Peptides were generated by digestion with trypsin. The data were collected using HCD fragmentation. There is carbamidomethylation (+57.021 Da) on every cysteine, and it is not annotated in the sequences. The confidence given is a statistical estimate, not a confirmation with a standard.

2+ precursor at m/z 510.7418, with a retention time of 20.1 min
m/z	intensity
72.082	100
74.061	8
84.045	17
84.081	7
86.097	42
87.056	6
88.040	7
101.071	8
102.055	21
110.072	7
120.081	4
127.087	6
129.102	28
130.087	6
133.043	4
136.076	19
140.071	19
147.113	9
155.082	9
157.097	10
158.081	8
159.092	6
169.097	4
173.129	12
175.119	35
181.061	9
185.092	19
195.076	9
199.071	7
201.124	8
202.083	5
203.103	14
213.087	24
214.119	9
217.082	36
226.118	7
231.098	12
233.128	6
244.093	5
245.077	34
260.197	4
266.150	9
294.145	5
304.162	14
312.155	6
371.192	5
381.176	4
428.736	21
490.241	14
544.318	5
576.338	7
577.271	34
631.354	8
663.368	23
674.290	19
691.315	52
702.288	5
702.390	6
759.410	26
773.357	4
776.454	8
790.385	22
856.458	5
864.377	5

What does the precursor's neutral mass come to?
Mass (neutral) 1019.469 Da, computed as (m/z − 1.00728) × 2.

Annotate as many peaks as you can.
72.082 -> V immonium, 74.061 -> T immonium, 84.045 -> E-H2O immonium, 87.056 -> N immonium, 102.055 -> a1, 159.092 -> W immonium, 173.129 -> internal-TV-CO, 175.119 -> y1, 201.124 -> internal-TV, 202.083 -> internal-NS, 203.103 -> a2, 213.087 -> b2-H2O, 214.119 -> internal-VN, 231.098 -> b2, 304.162 -> y2, 312.155 -> b3-H2O, 490.241 -> y3, 577.271 -> y4, 674.290 -> y5-NH3, 691.315 -> y5, 773.357 -> y6-NH3, 790.385 -> y6

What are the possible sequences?
ETVNSWER
Conf.: high, 99%
Another precursor seems to contribute: YPGASGVNVR, charge 2, m/z 510.27; its peaks: 544.318 -> y5, 631.354 -> y6, 702.390 -> y7, 759.410 -> y8, 856.458 -> y9